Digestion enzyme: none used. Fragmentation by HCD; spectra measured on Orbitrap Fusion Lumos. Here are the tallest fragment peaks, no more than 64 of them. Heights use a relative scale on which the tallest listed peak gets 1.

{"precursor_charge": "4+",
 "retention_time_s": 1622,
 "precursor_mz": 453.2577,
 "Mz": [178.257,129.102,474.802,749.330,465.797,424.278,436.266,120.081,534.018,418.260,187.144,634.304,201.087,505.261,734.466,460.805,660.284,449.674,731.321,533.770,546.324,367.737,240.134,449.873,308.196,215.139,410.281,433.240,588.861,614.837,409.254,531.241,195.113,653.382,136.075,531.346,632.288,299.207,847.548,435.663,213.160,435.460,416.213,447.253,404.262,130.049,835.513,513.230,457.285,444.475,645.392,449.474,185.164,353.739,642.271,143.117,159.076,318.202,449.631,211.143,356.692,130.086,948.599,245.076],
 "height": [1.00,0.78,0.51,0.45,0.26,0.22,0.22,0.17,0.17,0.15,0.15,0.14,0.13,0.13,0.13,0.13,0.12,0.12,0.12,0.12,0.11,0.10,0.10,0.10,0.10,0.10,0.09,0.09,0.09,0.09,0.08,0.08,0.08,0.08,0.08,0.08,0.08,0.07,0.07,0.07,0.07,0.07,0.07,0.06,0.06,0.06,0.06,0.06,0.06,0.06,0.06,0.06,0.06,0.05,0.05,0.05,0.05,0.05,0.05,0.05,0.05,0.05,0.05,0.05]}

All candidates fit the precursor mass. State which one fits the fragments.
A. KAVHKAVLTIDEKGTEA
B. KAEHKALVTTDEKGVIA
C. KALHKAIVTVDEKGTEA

Option A: KAVHKAVLTIDEKGTEA. How many b and y ions match? 15 for A, 0 for B and 6 for C.

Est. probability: 99%
Annotated peaks: 505.261 [y5]; 634.304 [y6]; 749.330 [y7]; 299.207 [b3]; 436.266 [b4]; 318.202 [b6++]; 734.466 [b7]; 367.737 [b7++]; 847.548 [b8]; 424.278 [b8++]; 948.599 [b9]; 474.802 [b9++]; 531.346 [b10++]; 588.861 [b11++]; 653.382 [b12++]; 201.087 [y2-H2O]; 731.321 [y7-H2O]; 418.260 [b4-H2O]; 465.797 [b9-H2O++]; 416.213 [int EKGT]